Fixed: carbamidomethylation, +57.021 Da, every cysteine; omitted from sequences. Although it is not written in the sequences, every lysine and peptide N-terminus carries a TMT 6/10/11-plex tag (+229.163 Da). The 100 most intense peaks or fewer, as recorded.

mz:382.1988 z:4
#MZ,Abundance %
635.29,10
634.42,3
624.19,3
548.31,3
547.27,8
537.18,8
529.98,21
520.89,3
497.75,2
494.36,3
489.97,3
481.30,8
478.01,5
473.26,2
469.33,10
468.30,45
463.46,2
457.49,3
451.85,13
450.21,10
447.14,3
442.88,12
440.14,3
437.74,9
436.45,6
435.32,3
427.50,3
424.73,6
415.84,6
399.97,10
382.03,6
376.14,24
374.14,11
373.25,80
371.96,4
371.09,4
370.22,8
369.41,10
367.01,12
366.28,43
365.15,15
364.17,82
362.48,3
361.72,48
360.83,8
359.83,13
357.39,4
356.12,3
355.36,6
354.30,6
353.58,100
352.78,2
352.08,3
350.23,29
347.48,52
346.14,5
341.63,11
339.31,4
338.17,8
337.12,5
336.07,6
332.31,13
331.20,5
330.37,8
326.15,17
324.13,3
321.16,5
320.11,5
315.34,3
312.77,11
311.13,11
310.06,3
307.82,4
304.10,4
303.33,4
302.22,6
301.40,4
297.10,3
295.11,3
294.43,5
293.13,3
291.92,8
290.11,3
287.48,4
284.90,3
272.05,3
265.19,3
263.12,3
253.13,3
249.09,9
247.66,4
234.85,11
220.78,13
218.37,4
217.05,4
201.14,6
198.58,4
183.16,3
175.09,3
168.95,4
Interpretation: THPLSHSSM[+15.9949]QR
Match probability: 98%
Lower-ranked matches: none
Chemical formula: C60[13C]4H105N20[15N]O20S; Share of listed intensity explained: 24%; Cleavages seen: 5 of 10; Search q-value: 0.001; Organism: Homo sapiens; Residues whose order the peaks leave open: T1-H2, L4-H6, M9-Q10
Marked peaks: {"175.09": "y(1)", "234.85": "b(2)(2+)", "312.77": "y(5)(2+)", "353.58": "y(9)(3+)", "442.88": "b(6)-18(2+)", "450.21": "y(3)", "451.85": "b(6)(2+)", "468.30": "b(2)", "469.33": "b(2) isotope", "481.30": "y(8)(2+)", "529.98": "y(9)(2+) or b(8)-18(2+)", "547.27": "b(3)-18", "548.31": "b(3)-18 isotope"}

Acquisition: The sample derives from Homo sapiens. Sample conditions: fraction: 18. Digestion enzyme: trypsin. Acquired on Orbitrap Fusion Lumos with CID. Fragment tolerance: 0.5 m/z.